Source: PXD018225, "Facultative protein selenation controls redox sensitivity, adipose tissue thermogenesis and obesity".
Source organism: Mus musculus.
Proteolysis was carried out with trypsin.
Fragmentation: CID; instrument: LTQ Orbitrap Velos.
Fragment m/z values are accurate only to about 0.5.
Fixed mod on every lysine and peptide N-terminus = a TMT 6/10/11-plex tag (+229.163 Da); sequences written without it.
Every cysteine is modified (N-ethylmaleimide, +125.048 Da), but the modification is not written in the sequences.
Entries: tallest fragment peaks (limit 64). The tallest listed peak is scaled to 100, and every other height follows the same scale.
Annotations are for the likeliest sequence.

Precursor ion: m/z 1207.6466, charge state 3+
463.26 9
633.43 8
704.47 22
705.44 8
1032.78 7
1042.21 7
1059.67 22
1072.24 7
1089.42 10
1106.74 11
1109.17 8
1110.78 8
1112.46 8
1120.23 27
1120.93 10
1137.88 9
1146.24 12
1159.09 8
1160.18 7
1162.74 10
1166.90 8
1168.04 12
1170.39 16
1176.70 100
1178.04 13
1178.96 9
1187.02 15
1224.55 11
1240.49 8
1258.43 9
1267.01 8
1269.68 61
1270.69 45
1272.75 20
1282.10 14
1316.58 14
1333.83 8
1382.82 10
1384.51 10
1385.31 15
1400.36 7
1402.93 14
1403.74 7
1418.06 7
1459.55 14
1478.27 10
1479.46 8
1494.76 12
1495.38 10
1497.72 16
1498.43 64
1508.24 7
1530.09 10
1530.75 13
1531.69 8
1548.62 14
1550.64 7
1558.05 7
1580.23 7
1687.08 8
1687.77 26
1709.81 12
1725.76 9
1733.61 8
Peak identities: none made
Putative peptide: unidentified